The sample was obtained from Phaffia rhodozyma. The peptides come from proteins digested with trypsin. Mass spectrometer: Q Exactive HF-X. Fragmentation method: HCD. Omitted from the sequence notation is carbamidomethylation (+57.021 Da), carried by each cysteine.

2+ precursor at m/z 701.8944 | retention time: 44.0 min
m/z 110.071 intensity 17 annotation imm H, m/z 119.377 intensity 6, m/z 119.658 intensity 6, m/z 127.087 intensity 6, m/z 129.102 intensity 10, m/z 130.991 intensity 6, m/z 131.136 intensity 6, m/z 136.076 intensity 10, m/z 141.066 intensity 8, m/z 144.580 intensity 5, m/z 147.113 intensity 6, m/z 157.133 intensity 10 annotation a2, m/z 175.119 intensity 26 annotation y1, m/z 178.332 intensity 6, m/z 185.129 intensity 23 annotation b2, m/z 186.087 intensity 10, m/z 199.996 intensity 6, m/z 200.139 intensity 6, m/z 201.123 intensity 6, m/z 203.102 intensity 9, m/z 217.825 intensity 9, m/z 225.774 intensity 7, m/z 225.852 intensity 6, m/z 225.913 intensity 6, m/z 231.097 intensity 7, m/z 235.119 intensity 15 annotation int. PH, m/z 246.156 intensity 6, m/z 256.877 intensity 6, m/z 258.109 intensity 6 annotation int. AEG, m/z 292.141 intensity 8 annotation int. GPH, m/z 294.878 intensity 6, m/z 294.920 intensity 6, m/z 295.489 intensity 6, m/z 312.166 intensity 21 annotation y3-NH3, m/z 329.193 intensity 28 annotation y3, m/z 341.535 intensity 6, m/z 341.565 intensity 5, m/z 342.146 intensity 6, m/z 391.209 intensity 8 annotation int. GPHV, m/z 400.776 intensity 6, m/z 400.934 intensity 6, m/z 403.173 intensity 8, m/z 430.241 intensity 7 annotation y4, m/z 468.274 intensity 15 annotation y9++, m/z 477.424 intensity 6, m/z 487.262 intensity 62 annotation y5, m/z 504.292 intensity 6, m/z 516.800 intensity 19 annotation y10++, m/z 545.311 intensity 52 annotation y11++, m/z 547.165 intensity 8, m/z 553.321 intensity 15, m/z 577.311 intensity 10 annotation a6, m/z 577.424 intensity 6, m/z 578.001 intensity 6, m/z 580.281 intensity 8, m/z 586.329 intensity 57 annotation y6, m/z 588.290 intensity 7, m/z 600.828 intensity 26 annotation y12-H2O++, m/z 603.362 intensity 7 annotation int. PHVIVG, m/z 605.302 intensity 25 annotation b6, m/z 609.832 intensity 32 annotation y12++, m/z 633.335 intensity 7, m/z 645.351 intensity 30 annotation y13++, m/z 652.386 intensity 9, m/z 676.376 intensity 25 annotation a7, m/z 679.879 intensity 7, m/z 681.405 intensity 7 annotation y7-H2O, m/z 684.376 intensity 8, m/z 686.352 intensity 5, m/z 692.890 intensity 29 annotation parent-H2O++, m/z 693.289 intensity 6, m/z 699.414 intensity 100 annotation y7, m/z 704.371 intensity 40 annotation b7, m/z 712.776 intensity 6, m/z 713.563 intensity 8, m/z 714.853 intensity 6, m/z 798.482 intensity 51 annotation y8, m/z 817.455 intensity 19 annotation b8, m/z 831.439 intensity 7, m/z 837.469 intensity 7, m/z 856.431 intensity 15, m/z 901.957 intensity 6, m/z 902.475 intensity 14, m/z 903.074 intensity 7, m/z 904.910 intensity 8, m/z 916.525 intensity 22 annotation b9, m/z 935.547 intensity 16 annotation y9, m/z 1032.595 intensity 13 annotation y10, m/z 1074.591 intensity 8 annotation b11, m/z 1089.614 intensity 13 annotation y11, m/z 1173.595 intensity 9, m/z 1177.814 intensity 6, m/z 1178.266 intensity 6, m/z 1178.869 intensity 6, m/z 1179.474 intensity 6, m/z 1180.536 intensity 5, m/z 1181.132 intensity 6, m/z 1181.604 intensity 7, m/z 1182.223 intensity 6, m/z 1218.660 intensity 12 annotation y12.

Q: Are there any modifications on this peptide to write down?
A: None to report.

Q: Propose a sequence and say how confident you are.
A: LAEGPHVIVGTPGR
Estimated confidence: secure, 99%

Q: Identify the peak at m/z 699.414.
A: m/z 699.414 is y7: the last 7 residues (IVGTPGR), charge 1+.